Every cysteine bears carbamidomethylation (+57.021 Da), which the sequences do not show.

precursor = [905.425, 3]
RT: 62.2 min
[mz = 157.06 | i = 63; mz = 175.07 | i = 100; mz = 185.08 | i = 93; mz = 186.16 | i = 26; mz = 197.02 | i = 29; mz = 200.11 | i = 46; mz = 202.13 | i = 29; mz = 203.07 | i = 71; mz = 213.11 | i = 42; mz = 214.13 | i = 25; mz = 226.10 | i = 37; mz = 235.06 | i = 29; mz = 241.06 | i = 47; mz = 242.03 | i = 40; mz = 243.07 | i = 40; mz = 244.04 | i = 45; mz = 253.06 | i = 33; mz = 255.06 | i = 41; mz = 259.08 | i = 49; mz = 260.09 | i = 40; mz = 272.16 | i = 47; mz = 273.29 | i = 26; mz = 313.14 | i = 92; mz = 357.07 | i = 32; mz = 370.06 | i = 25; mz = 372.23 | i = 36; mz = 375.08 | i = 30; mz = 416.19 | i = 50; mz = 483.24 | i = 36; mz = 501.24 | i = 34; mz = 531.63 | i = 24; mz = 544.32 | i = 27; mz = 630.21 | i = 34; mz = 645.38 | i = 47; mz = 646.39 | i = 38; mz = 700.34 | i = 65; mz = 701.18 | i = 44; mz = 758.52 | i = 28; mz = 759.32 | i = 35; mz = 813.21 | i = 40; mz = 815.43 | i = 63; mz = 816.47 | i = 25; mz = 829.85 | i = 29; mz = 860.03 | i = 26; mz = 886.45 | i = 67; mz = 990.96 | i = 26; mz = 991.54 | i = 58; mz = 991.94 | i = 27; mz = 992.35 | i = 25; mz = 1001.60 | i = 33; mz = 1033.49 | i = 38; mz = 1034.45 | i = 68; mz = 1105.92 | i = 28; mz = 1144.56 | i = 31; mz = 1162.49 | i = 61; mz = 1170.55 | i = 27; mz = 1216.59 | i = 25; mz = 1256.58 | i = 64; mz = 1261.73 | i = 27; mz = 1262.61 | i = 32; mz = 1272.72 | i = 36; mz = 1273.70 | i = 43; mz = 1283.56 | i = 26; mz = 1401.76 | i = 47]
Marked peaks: y1 at 175.07 | y2 at 272.16 | y6 at 700.34 | y7 at 815.43 | y8 at 886.45 | y9 at 1033.49 | y10 at 1162.49 | y17^2 at 990.96 | y19^2 at 1105.92 | y20^2 at 1170.55 | y22^2 at 1256.58 | b2 at 203.07 | b4 at 375.08 | y1-H2O at 157.06 | b2-H2O at 185.08 | b4-H2O at 357.07 | y11 or b23-H2O^2 at 1261.73 | y23-NH3^2 or y23-H2O^2 at 1283.56 | y7 M+1 at 816.47
Potential peptides:
1. MAGDETQ[Deamidated]PTRFAFVEFADQNSVPR (prob. 50%)
2. MAGDETQPTRFAFVEFADQNSVPR isolated at M+1 (prob. 20%)
3. another sequence or form (prob. 30%)
Observed mass: 2713.253 Da

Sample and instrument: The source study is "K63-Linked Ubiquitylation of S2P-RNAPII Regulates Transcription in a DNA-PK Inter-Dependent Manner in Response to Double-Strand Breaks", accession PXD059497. The specimen is from Homo sapiens. The sample: strain: U2OS; material: cell lysate immunoprecipitate; treatment: neocarzinostatin; time: 30 min; antibody: S2P-RNAPII; extract: immunoprecipitation, on-bead digestion. The digest was prepared with trypsin. The measurements used Orbitrap Fusion Lumos as the mass spectrometer and HCD for fragmentation. Fragment tolerance: 0.5 m/z.